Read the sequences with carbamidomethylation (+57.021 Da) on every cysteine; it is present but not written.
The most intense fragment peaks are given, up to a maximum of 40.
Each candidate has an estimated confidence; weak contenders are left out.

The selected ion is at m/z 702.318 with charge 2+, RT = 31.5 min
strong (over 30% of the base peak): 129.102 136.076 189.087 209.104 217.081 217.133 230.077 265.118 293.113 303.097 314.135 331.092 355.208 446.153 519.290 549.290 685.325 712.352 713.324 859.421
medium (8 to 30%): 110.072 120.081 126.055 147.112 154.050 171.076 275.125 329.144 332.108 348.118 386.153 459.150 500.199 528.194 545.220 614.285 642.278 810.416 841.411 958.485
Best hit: SEN(deam)NVFYGHHAK - 98%
Modified residues: deamidation on N3; Formula: C62H86N18O20; Monoisotopic mass: 1402.6266 Da; Explained intensity: 57%; Cleavages seen: 8 of 11; Protein match: WD repeat-containing protein 1 (WDR1, O75083)
Peak assignments:
ion	m/z
y1 +K	147.112
y3 +HA	355.208
y5 +GH	549.290
y6 +Y	712.352
y7 +F	859.421
y8 +V	958.485
b2 +SE	217.081
b3 +N(deam)	332.108
b4 +N	446.153
b5 +V	545.220
y1-H2O	129.102
b5-NH3	528.194
a2	189.087
internal-HA	209.104
internal-N(deam)N	230.077
internal-HH	275.125
internal-N(deam)NV	329.144
imm(H)	110.072
imm(F)	120.081
imm(Y)	136.076

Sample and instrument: The sample was taken from Homo sapiens. Fragmented using HCD.